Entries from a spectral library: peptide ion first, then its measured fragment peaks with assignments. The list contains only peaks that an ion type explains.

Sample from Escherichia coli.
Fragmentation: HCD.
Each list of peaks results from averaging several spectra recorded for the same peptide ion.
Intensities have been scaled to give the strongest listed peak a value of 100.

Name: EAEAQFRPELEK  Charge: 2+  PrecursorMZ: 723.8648
102.055 79 a1
120.081 25 immonium F
129.102 83 y1-H2O
130.086 81 y1-NH3
147.113 91 y1
173.092 100 a2
183.076 79 b2-H2O
200.103 17 internal AQ
201.087 86 b2
227.102 28 internal PE
258.145 47 y2-H2O
276.156 28 y2
312.118 48 b3-H2O
330.128 25 b3
383.156 17 b4-H2O
389.239 20 y3
559.304 20 y9^2
615.334 26 y5
714.859 34 parent-H2O^2
771.432 19 y6
832.391 15 b7
918.500 42 y7
1040.474 19 b9-H2O
1046.562 32 y8
1058.487 28 b9
1117.599 43 y9
1118.585 21 y9+i
1171.570 17 b10
1246.637 20 y10
1300.615 22 b11
Confidence: 0.99

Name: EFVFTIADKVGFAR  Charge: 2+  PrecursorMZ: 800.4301
120.080 31 immonium F
175.121 16 y1
249.124 68 a2
277.119 100 b2
376.184 24 b3
677.394 25 y6
792.424 21 y7
863.466 36 y8
864.482 20 y8+i
976.552 31 y9
1077.599 48 y10
1224.667 49 y11
1323.761 17 y12
Confidence: 0.99